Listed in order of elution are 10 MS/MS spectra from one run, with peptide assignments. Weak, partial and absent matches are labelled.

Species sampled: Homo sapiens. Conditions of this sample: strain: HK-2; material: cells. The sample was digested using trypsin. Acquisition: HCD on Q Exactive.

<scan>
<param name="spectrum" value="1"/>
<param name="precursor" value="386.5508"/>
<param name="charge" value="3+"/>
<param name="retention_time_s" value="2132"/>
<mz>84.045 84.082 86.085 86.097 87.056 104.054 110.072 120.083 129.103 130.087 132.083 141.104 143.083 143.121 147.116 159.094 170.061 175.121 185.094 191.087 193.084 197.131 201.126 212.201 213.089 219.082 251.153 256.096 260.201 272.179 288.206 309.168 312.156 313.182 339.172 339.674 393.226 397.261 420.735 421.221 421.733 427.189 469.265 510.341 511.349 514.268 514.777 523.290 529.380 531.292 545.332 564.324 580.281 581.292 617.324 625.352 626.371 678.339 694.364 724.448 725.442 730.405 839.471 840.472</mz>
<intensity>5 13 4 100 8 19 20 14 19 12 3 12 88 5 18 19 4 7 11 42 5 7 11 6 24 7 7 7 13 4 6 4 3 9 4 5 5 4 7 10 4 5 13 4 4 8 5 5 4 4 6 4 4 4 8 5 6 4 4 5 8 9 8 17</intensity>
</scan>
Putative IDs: no confident match
Precursor neutral mass: 1156.631 Da

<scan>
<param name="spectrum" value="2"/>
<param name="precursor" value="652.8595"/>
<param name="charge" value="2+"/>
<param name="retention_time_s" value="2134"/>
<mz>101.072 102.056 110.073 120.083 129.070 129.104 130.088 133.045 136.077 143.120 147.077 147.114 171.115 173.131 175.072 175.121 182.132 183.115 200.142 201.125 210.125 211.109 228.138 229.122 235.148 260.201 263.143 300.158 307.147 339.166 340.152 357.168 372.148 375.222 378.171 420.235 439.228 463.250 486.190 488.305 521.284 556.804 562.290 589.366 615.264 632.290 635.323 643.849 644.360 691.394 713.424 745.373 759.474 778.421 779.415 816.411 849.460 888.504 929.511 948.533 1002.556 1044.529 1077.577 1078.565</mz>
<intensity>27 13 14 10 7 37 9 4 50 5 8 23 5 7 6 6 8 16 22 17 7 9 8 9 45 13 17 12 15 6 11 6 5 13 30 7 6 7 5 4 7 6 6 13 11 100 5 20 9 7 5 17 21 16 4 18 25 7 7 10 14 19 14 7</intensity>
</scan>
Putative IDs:
1. QVEVASGLTLC(+57.02)K (very strong, 99%)
Modifications: carbamidomethylation on C11 | Formula: C55H97N15O19S | Theoretical neutral mass: 1303.6806 Da | Mass error: +18.3 ppm | Cleavages seen: 9 of 11 | Precursor neutral mass: 1303.704 Da
Peak assignments: [(147.114, "y1"), (307.147, "y2"), (420.235, "y3"), (521.284, "y4"), (691.394, "y6"), (778.421, "y7"), (849.460, "y8"), (948.533, "y9"), (1077.577, "y10"), (228.138, "b2"), (129.104, "y1-H2O"), (130.088, "y1-NH3"), (210.125, "b2-H2O"), (211.109, "b2-NH3"), (339.166, "b3-H2O"), (340.152, "b3-NH3"), (439.228, "b4-NH3"), (101.072, "a1"), (200.142, "a2"), (643.849, "precursor-H2O²⁺"), (300.158, "internal-EVA"), (102.056, "imm E"), (133.045, "imm C(cam)")]

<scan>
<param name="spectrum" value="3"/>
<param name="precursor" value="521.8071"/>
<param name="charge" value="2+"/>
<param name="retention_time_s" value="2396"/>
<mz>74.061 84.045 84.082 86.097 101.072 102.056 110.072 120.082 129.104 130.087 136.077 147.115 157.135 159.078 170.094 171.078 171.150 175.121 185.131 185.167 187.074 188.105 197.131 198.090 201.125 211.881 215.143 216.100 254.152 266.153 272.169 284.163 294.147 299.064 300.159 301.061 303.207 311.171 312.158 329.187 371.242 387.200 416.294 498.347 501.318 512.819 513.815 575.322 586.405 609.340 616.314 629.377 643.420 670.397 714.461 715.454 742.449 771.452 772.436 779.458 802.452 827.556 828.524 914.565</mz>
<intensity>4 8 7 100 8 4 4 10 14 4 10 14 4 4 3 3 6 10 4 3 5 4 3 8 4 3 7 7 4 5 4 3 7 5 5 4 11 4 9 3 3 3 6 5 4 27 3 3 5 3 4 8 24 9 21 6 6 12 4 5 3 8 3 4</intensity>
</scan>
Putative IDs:
1. GTITGDILPR (moderate, 75%)
Precursor neutral mass: 1041.600 Da
Peak assignments: [(175.121, "y1"), (498.347, "y4"), (670.397, "y6"), (771.452, "y7"), (159.078, "b2"), (254.152, "b3-H2O"), (74.061, "imm T"), (86.097, "imm L/I")]

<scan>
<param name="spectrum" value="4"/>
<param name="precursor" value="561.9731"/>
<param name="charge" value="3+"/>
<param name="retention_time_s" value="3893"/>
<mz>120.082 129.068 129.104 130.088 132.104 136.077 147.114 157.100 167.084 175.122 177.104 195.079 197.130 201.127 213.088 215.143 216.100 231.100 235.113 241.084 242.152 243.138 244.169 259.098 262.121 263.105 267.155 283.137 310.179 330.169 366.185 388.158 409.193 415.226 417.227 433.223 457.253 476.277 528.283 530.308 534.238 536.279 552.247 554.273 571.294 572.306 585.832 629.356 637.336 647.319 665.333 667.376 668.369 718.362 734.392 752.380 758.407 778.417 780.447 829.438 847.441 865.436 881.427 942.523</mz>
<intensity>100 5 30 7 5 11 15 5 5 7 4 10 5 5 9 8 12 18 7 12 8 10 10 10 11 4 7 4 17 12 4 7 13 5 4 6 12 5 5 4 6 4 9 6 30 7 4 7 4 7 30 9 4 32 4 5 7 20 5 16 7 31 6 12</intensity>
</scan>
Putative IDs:
1. GVQQDTILAEGLHFR (strong, 85%)
Modifications: none | Formula: C74H118N22O23 | Theoretical neutral mass: 1682.8740 Da | Mass error: +13.9 ppm | Cleavages seen: 6 of 14 | Precursor neutral mass: 1682.897 Da
Peak assignments: [(175.122, "y1"), (629.356, "y5"), (758.407, "y6"), (829.438, "y7"), (415.226, "y7²⁺"), (942.523, "y8"), (157.100, "b2"), (129.104, "a2"), (330.169, "internal-DTI"), (120.082, "imm F")]

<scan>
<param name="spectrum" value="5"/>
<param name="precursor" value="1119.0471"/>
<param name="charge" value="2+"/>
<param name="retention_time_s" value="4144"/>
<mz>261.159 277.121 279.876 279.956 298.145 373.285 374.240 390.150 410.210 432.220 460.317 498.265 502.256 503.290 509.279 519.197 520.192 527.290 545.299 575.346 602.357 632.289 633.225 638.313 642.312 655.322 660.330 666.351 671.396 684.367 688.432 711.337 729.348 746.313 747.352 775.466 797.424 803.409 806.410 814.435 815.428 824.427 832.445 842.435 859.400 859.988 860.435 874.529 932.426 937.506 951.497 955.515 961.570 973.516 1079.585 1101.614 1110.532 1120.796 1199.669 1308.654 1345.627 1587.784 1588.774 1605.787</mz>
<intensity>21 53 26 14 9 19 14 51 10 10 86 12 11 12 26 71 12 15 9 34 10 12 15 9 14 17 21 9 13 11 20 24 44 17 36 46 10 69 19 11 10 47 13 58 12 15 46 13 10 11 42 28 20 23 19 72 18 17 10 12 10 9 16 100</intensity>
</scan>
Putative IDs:
1. C(+39.99)VFELPAENDKPHDVEINK (moderate, 70%)
Precursor neutral mass: 2236.080 Da
Peak assignments: [(261.159, "y2"), (374.240, "y3"), (503.290, "y4"), (602.357, "y5"), (951.497, "y8"), (1079.585, "y9"), (1308.654, "y11"), (1605.787, "y14"), (803.409, "y14²⁺"), (390.150, "b3"), (519.197, "b4"), (632.289, "b5"), (729.348, "b6"), (932.426, "b16²⁺"), (1587.784, "y14-H2O"), (1588.774, "y14-NH3"), (711.337, "b6-H2O"), (859.400, "b15-NH3²⁺"), (1110.532, "precursor-NH3²⁺")]

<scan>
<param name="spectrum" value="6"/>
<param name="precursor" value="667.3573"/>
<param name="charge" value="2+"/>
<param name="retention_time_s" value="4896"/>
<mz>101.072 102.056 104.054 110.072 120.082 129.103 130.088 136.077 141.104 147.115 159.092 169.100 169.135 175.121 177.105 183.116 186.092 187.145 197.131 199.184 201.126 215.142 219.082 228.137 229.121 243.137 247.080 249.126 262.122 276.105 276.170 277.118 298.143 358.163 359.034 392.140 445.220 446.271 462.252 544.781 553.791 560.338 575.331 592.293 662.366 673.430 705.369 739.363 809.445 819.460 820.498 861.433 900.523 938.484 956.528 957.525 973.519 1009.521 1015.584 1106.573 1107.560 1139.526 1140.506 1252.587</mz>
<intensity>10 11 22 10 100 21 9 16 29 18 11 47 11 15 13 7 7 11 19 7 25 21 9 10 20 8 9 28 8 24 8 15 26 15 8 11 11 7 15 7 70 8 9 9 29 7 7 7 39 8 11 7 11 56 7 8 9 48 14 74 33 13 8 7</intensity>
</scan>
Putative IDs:
1. AGVPAEFSIWTR (very strong, 99%)
Modifications: none | Formula: C62H92N16O17 | Theoretical neutral mass: 1332.6826 Da | Mass error: +13.0 ppm | Cleavages seen: 9 of 11 | Precursor neutral mass: 1332.700 Da
Peak assignments: [(175.121, "y1"), (276.170, "y2"), (462.252, "y3"), (575.331, "y4"), (662.366, "y5"), (809.445, "y6"), (938.484, "y7"), (1009.521, "y8"), (1106.573, "y9"), (553.791, "y9²⁺"), (228.137, "b3"), (445.220, "y3-NH3"), (544.781, "y9-H2O²⁺"), (101.072, "a2"), (141.104, "internal-PA-CO"), (169.100, "internal-PA"), (169.135, "internal-VP-CO"), (183.116, "internal-SI-H2O"), (197.131, "internal-VP"), (201.126, "internal-SI"), (298.143, "internal-PAE"), (102.056, "imm E"), (120.082, "imm F"), (159.092, "imm W")]

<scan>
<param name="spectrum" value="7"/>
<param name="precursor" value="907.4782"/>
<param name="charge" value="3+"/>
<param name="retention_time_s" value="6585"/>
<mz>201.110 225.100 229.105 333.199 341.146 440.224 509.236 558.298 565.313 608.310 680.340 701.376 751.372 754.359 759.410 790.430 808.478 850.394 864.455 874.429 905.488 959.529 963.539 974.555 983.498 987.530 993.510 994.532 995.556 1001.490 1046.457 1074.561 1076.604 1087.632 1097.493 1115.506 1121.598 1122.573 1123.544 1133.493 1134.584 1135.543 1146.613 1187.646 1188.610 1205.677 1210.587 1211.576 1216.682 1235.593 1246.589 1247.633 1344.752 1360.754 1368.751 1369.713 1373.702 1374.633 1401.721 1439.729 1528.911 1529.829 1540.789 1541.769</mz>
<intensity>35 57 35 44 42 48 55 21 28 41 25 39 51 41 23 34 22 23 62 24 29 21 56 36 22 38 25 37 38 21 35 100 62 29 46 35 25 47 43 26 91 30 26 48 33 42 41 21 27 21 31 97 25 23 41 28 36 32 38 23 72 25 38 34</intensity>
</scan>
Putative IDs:
1. HSFGPLDYESLQQELALKETVWK at M+2 (strong, 90%)
Modifications: none | Formula: C125H188N30O38 | Theoretical neutral mass: 2717.3701 Da | Cleavages seen: 9 of 22 | Precursor neutral mass: 2719.413 Da (M+2 peak)
Peak assignments: [(974.555, "y8"), (1087.632, "y9"), (1216.682, "y10"), (1344.752, "y11"), (1247.633, "y21²⁺"), (225.100, "b2"), (754.359, "b7"), (1046.457, "b9"), (1133.493, "b10"), (1246.589, "b11"), (1374.633, "b12"), (1135.543, "b20-NH3²⁺")]

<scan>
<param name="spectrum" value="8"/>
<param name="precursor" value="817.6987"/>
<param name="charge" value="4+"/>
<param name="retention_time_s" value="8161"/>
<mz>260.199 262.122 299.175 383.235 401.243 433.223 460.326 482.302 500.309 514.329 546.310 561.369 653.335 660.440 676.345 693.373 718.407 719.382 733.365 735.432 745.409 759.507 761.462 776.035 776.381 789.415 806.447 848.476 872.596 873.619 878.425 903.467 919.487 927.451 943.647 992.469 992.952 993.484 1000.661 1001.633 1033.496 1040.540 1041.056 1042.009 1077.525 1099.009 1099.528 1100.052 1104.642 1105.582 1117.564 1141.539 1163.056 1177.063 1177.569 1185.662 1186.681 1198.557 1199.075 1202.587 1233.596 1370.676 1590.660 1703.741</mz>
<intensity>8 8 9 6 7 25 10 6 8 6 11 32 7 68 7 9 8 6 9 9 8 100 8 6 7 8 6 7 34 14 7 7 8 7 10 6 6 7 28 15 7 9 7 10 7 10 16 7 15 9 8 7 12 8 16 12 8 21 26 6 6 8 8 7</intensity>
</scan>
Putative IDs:
1. FNK(+43.01)LFLNEDDKPHNPMVNAGAIVVTSLIK (strong, 85%)
2. (+43.01)-FNKLFLNEDDKPHNPMVNAGAIVVTSLIK (very weak, 5%)
Modifications: carbamylation on K3 | Formula: C147H235N39O43S | Theoretical neutral mass: 3266.7122 Da | Mass error: +16.4 ppm | Cleavages seen: 16 of 28 | Precursor neutral mass: 3266.766 Da
Peak assignments (first sequence): [(260.199, "y2"), (561.369, "y5"), (660.440, "y6"), (759.507, "y7"), (872.596, "y8"), (1000.661, "y10"), (262.122, "b2"), (433.223, "b3"), (546.310, "b4"), (693.373, "b5"), (806.447, "b6"), (878.425, "b14²⁺"), (992.469, "b16²⁺"), (1042.009, "b17²⁺"), (1099.009, "b18²⁺"), (1163.056, "b20²⁺"), (1198.557, "b21²⁺"), (676.345, "b5-NH3"), (789.415, "b6-NH3"), (903.467, "b7-NH3"), (1033.496, "b17-NH3²⁺"), (401.243, "internal-VTSL")]

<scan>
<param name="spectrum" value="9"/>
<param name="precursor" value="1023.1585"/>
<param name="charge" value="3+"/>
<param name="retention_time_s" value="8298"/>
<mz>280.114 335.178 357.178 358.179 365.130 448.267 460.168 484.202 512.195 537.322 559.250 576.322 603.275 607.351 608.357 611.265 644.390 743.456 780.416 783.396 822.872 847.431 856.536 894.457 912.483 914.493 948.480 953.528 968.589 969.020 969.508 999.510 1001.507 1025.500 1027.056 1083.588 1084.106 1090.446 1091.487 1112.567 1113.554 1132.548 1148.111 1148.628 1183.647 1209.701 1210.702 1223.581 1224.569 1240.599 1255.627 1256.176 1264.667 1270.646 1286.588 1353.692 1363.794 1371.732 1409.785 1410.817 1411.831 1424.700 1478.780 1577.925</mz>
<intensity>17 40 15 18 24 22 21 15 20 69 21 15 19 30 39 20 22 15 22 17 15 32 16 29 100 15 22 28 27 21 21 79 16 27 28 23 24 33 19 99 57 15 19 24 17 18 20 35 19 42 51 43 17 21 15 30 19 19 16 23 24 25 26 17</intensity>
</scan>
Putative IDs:
1. C(+57.02)FGFVSYDNPVSAQAAIQSMNGFQIGMK (strong, 90%)
Modifications: carbamidomethylation on C1 | Formula: C135H203N35O41S3 | Theoretical neutral mass: 3066.4038 Da | Mass error: +16.3 ppm | Cleavages seen: 14 of 27 | Precursor neutral mass: 3066.454 Da
Peak assignments: [(335.178, "y3"), (448.267, "y4"), (576.322, "y5"), (780.416, "y7"), (894.457, "y8"), (1025.500, "y9"), (1240.599, "y11"), (1353.692, "y12"), (1424.700, "y13"), (365.130, "b3"), (512.195, "b4"), (611.265, "b5"), (1090.446, "b9"), (1286.588, "b11"), (1223.581, "y11-NH3"), (280.114, "a2"), (484.202, "a4")]

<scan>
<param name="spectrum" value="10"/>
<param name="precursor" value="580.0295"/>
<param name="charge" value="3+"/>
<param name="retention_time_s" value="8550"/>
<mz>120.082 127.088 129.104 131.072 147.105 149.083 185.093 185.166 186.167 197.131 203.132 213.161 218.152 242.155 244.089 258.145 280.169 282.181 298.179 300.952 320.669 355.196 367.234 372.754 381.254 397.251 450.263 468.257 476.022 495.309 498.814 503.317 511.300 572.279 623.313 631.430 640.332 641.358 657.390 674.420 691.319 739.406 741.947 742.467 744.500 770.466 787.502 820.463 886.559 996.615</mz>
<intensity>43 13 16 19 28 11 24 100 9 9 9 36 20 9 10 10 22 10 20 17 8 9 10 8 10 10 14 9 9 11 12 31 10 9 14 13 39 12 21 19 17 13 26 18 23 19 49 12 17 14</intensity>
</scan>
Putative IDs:
1. VLPSIVNEVLK(+43.01)SVVAK (weak, 40%)
Precursor neutral mass: 1737.067 Da
Peak assignments: [(218.152, "y2"), (503.317, "y5"), (674.420, "y6"), (787.502, "y7"), (886.559, "y8"), (213.161, "b2"), (397.251, "b4"), (129.104, "y1-H2O"), (657.390, "y6-NH3"), (770.466, "y7-NH3"), (185.166, "a2"), (298.179, "internal-LPS"), (640.332, "internal-PSIVNE")]